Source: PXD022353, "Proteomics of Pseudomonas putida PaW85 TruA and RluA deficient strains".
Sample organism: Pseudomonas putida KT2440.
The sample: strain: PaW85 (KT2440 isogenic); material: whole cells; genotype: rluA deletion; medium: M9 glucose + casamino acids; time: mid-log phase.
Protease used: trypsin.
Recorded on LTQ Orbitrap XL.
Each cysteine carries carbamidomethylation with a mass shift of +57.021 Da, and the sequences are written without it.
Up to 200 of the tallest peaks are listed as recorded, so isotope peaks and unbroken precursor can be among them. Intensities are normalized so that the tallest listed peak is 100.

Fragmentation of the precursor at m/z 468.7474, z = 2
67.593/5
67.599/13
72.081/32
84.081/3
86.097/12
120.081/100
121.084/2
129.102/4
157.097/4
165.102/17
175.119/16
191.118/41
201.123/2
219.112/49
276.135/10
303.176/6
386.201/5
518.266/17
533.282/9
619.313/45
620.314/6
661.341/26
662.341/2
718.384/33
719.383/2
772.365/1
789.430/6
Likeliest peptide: FAVTGNTAR, confident
PTMs: none
Share of listed intensity explained: 74%
Bond coverage: 4 of 8
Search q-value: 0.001
Protein match: Transcriptional regulator, TetR family (PP_2475, Q88K18)
Position in protein: 74-82
Organism: Pseudomonas putida
Residues the ladder does not order: F1-A2, G5-A8
Fragment annotation: immonium F at 120.081; b2 at 219.112; y6 at 619.313; a2 at 191.118; y7 at 718.384; immonium V at 72.081; y5 at 518.266; y1 at 175.119; y6 isotope at 620.314; internal VT at 201.123; immonium F isotope at 121.084; y7 isotope at 719.383